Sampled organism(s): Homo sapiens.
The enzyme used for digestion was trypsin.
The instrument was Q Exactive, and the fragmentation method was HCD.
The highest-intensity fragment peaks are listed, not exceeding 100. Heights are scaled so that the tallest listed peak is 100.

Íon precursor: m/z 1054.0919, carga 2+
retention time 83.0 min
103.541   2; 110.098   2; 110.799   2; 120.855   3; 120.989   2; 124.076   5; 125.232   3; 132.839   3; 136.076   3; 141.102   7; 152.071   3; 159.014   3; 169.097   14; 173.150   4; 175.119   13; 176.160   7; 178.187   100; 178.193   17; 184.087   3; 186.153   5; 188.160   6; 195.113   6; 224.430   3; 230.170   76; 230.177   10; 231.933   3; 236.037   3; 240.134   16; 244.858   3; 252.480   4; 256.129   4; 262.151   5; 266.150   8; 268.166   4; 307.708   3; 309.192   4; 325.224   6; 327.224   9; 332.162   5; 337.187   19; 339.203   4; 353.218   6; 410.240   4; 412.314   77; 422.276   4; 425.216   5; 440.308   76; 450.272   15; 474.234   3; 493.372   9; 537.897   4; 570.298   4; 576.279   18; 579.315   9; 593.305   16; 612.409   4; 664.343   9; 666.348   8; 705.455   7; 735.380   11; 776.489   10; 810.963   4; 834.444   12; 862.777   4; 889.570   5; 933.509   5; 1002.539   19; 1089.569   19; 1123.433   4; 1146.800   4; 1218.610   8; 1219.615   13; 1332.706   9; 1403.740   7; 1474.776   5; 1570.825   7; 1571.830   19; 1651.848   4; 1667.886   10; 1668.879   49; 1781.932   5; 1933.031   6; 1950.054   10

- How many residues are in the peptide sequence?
  19 residues.

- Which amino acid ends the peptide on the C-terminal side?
  The residue is arginine (R).

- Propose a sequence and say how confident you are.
  (tmt)-PLPPAAIESPAVAAPAYSR (confidence 99%)

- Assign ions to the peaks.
  imm(Y) (136.076), y1 (175.119), whole tag (230.170), internal PAA (240.134), internal SPA (256.129), y2 (262.151), internal PPA (266.150), internal PAV (268.166), b1 (327.224), internal PAY (332.162), internal PPAA (337.187), internal PAVA (339.203), internal PAAI (353.218), internal PAVAA (410.240), a2 (412.314), y3 (425.216), b2 (440.308), internal PPAAI (450.272), y5-NH3 (576.279), internal PPAAIE (579.315), y5 (593.305), y6 (664.343), y13(2+) (666.348), b5 (705.455), y7 (735.380), b6 (776.489), y8 (834.444), b7 (889.570), y10 (1002.539), y11 (1089.569), y12 (1218.610), y16 (1570.825), y17 (1667.886)

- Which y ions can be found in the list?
  y1, y2, y3, y5, y6, y7, y8, y10, y11, y12, y13, y16 and y17.

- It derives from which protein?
  Heat shock protein beta-1 (HSPB1, P04792), residues 57 to 75.

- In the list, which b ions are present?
  b1, b2, b5, b6 and b7.

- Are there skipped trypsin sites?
  It has none.